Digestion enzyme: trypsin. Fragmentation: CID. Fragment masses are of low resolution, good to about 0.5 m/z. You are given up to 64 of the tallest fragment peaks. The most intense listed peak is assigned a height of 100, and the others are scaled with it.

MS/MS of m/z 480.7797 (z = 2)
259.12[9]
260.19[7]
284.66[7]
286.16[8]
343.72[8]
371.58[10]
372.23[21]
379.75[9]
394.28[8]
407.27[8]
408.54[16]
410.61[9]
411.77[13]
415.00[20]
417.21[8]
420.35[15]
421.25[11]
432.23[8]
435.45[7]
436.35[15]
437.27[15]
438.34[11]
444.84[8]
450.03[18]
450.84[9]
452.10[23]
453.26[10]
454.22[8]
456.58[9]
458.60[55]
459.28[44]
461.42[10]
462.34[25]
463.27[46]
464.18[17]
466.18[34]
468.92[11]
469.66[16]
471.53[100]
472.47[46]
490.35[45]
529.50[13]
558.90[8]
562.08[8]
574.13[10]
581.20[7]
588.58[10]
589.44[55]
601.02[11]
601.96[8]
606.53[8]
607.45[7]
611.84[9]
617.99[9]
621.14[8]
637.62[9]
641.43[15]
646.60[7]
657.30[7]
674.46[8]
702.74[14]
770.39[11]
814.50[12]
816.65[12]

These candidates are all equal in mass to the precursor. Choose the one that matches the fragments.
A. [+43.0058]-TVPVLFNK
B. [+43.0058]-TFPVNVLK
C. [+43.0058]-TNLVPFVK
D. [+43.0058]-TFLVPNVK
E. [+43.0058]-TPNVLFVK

Answer: C

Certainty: 0.85
What each peak is:
ion	m/z
y4	490.35
y5	589.44
y7	816.65
b2	259.12
b3	372.23
b7	814.50
parent-H2O 2+	471.53